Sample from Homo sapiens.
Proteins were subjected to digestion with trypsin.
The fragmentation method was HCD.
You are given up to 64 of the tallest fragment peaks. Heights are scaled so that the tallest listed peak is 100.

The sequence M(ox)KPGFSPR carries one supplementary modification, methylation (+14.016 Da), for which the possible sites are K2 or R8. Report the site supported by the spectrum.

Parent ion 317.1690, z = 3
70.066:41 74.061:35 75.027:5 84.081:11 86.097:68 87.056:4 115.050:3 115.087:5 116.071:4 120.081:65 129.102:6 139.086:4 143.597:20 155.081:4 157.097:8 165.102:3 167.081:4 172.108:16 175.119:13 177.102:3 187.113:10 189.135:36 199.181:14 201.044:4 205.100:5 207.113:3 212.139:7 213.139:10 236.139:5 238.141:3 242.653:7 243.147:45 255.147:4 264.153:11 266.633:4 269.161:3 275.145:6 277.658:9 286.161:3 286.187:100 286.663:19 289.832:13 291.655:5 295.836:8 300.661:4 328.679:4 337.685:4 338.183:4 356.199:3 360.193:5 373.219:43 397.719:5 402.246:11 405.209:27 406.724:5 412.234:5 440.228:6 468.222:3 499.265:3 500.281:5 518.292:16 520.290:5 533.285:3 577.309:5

Modification at R8 explains y1 at 189.135, y2 at 286.187 and y3 at 373.219; modification at K2 does not. Answer: R8 (M(ox)KPGFSPR(me)).

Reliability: near certain
Explained peaks: 70.066 -> P immonium, 84.081 -> K-NH3 immonium, 120.081 -> F immonium, 143.597 -> y2++, 155.081 -> int. PG, 172.108 -> y1-NH3, 187.113 -> y3++, 189.135 -> y1, 212.139 -> b2-CH4SO, 269.161 -> y2-NH3, 286.187 -> y2, 295.836 -> p-CH4SO+++, 328.679 -> y6-H2O++, 337.685 -> y6++, 373.219 -> y3, 520.290 -> y4, 577.309 -> y5